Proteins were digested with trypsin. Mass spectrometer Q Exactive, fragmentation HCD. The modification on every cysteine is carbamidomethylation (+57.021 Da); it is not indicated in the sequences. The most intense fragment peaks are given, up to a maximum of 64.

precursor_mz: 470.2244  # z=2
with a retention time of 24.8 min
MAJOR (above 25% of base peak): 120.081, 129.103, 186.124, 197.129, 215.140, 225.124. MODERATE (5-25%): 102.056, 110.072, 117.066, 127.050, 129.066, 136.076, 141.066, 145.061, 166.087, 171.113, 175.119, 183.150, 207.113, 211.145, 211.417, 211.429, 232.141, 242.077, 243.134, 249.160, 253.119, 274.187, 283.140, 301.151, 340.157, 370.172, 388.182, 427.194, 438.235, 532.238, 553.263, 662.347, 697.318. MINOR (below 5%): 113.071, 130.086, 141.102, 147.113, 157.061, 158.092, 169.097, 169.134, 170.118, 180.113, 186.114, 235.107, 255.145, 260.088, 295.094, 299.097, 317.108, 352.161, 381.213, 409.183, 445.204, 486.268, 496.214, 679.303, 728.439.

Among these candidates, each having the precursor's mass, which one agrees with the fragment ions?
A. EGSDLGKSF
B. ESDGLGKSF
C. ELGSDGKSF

It is C, ELGSDGKSF. The b and y ions that match come to 4 for A, 4 for B and 7 for C.

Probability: 99%
Explained peaks: 215.140 = a2; 120.081 = imm. F; 225.124 = b2-H2O; 166.087 = y1; 438.235 = y4; 301.151 = internal DGK; 102.056 = a1; 253.119 = y2; 697.318 = y7; 340.157 = y7-H2O++; 553.263 = y5; 388.182 = internal SDGK; 242.077 = internal GSD-H2O; 243.134 = b2; 679.303 = y7-H2O; 381.213 = y3; 235.107 = y2-H2O; 317.108 = internal GSDG; 260.088 = internal GSD